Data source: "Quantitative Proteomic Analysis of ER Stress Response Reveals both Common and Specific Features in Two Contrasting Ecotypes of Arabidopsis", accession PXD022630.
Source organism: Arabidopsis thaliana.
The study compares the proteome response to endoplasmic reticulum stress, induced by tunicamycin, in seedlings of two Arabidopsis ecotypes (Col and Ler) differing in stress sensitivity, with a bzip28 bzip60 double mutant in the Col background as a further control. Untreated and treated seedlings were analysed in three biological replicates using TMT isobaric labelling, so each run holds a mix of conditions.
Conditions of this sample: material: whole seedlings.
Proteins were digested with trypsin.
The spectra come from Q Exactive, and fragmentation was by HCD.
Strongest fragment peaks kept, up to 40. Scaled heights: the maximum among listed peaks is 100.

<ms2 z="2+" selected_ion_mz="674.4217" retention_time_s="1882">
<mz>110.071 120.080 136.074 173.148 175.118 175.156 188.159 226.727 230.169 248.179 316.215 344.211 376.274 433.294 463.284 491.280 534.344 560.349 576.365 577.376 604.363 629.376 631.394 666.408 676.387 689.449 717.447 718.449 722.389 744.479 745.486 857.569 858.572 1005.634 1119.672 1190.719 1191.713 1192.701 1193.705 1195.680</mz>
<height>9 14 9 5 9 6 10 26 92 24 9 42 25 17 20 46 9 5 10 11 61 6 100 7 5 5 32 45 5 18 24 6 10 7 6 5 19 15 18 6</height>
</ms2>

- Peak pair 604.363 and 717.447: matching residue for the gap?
  Observed 113.084, residue mass 113.084, matched to leucine or isoleucine (L/I).

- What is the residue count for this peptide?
  8 residues long.

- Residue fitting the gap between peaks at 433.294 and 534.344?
  Here the gap is 101.050, a match for threonine (T) with its residue mass of 101.048.

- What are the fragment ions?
  m/z 631.394: y4
m/z 230.169: whole tag
m/z 604.363: b3
m/z 491.280: b2
m/z 344.211: b1
m/z 717.447: b4
m/z 376.274: y1
m/z 463.284: a2
m/z 744.479: y5
m/z 433.294: y2
m/z 120.080: imm(F)
m/z 576.365: a3
m/z 316.215: a1
m/z 534.344: y3
m/z 857.569: y6
m/z 689.449: a4

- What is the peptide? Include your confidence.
  - [TMT6plex]-NFLLPTGK[TMT6plex] [99%]

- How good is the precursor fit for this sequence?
  The computed m/z is 674.4237; the error is therefore -2.9 ppm.

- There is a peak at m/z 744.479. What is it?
  The peak at m/z 744.479 belongs to y5, i.e. the last 5 residues (LPTGK), charge 1+.

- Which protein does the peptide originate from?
  Large ribosomal subunit protein bL9c (RPL9, P25864), residues 77 to 84; number of other genes with the same peptide: 2.

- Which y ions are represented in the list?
  y1, y2, y3, y4, y5 and y6.